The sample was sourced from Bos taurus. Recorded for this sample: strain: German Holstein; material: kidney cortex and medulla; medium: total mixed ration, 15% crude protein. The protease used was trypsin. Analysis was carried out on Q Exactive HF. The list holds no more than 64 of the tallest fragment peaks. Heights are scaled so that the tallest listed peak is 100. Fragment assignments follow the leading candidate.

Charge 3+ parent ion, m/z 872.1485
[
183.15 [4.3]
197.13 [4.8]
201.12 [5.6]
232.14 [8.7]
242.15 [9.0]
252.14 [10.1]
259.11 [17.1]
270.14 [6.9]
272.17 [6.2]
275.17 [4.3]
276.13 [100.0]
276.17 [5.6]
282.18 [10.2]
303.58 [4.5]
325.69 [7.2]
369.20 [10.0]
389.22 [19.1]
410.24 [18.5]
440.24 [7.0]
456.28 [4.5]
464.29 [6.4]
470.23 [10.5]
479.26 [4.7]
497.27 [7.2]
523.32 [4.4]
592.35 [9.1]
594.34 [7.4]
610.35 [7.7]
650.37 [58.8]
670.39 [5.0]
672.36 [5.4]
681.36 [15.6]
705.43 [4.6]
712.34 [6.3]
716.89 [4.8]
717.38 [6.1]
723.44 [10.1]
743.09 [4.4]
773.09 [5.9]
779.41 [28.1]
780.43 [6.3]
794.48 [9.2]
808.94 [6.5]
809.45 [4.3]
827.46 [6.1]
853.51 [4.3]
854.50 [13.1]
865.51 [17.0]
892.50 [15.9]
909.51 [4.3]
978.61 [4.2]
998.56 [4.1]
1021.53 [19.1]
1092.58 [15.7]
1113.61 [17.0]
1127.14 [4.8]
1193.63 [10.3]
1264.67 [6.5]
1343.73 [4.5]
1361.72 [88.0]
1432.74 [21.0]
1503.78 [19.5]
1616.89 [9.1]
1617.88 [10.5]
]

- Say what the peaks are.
  232.14: y2 +GR, 369.20: y3 +H, 440.24: y4 +A, 650.37: y6 +PL, 325.69: y6^2, 779.41: y7 +E, 892.50: y8 +L, 1021.53: y9 +E, 1092.58: y10 +A, 1193.63: y11 +T, 1264.67: y12 +A, 1361.72: y13 +P, 681.36: y13^2, 1432.74: y14 +A, 716.89: y14^2, 1503.78: y15 +A, 1616.89: y16 +L, 808.94: y16^2, 1113.61: y22^2, 276.13: b2 +FQ, 389.22: b3 +L, 670.39: b6 +PAL, 998.56: b9 +QSI, 672.36: y13-H2O^2, 259.11: b2-NH3, 780.43: b7-H2O, 201.12: SI internal, 242.15: QL internal, 252.14: PAT-H2O internal, 270.14: PAT internal, 282.18: LPA internal, 410.24: QLPA internal, 470.23: PATAE internal, 497.27: PALQS internal, 610.35: PALQSI internal, 1617.88: y16 isotope

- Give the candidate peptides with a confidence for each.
  FQLPALQSILAAPATAELEPLAHGR (confidence 99%)

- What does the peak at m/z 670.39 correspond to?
  The peak at m/z 670.39 belongs to b6, i.e. the first 6 residues (FQLPAL), charge 1+.